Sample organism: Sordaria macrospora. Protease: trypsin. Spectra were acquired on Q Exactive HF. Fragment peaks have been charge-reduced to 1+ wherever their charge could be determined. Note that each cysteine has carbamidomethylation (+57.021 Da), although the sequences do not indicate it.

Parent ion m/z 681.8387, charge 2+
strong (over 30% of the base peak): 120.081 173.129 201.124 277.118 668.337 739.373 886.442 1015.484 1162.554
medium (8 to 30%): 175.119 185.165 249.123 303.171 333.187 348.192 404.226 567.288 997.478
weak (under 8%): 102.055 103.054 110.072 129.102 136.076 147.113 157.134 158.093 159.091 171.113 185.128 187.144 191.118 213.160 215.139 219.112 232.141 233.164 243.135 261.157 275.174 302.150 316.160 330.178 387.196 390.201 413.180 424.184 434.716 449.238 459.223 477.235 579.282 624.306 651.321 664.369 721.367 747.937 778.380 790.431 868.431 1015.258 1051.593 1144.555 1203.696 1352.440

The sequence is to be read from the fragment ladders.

The precursor appears at m/z 681.8387 with charge 2+; its neutral mass is 1361.663 Da.

y-ion ladder, read starting at the C-terminus, from H2O plus a proton (19.018):
y1 175.119: +156.101 = R
y2 232.141: +57.022 = G
y3 333.187: +101.046 = T
y4 404.226: +71.039 = A
y5 567.288: +163.062 = Y
y6 668.337: +101.049 = T
y7 739.373: +71.036 = A
y8 886.442: +147.069 = F
y9 1015.484: +129.042 = E
y10 1162.554: +147.070 = F
From: last y ion; to: whole peptide (MH+); difference: 200.12 = possibly L/I + S, or T + V (order not shown)

b series read N-terminus first; origin at a proton (1.007):
b2 201.124: +200.117 = possibly L/I + S, or T + V (order not shown)
b3 348.192: +147.068 = F
b4 477.235: +129.043 = E
b5 624.306: +147.071 = F

Result: [200.117]FEFATYATGR, incomplete where a mass is shown.

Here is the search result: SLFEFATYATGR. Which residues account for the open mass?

Gap 200.117 -> SL (200.116)
Whole peptide: calculated 1361.662 Da, measured 1361.663.

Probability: 99%
Marked peaks: 175.119 is y1 | 232.141 is y2 | 333.187 is y3 | 404.226 is y4 | 567.288 is y5 | 668.337 is y6 | 739.373 is y7 | 886.442 is y8 | 1015.484 is y9 | 1162.554 is y10 | 201.124 is b2 | 348.192 is b3 | 477.235 is b4 | 624.306 is b5 | 158.093 is y1-NH3 | 316.160 is y3-NH3 | 387.196 is y4-NH3 | 721.367 is y7-H2O | 868.431 is y8-H2O | 434.716 is y8-H2O(2+) | 997.478 is y9-H2O | 330.178 is b3-H2O | 459.223 is b4-H2O | 778.380 is b7-H2O | 173.129 is a2 | 449.238 is a4 | 191.118 is FA-CO internal | 219.112 is FA internal | 249.123 is FE-CO internal | 277.118 is FE internal | 390.201 is LFE internal | 424.184 is FEF internal | 102.055 is immonium E | 120.081 is immonium F | 136.076 is immonium Y